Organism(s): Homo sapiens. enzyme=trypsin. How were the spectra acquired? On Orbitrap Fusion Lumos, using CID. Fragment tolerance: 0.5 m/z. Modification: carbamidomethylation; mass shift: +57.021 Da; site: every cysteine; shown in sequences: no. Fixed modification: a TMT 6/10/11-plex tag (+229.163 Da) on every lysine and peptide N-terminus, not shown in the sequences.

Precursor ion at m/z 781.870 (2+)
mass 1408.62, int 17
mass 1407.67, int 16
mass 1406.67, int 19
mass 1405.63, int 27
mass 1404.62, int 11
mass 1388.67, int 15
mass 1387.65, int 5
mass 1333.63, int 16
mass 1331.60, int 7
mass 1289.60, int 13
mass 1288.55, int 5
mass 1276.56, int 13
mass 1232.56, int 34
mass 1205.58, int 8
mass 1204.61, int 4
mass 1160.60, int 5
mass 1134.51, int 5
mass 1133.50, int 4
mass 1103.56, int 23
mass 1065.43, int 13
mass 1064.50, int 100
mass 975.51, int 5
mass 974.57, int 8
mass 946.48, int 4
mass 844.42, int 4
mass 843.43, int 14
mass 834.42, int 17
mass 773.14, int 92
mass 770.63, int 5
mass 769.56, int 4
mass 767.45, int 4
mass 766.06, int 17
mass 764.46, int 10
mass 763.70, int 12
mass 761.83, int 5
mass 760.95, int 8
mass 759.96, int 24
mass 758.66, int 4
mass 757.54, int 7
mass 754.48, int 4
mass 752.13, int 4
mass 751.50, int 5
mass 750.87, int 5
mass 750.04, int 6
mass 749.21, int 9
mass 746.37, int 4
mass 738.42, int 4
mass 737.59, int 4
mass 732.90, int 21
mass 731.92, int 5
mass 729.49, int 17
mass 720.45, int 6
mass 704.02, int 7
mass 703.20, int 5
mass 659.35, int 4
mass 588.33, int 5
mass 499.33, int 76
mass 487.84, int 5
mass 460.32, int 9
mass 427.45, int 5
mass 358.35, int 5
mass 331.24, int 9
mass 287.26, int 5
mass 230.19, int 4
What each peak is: 331.24 = y3; 460.32 = y4; 720.45 = y6; 834.42 = y7; 1064.50 = y9; 1276.56 = y11; 287.26 = b1; 499.33 = b3; 729.49 = b5; 843.43 = b6; 974.57 = b7; 1103.56 = b8; 1232.56 = b9; 1331.60 = b10; 1388.67 = b11; 1204.61 = a9; 773.14 = precursor-H2O^2; 844.42 = b6 13C; 975.51 = b7 13C; 1065.43 = y9 13C
Peptide call: GPDTENMEEVGR
Estimated probability: 99%
Mods: only the fixed ones; Molecular formula: C60[13C]4H104N17[15N]O25S; Explained intensity: 56%; Backbone bonds with an ion: 9 of 11; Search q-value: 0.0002; Observed mass: 1561.725 Da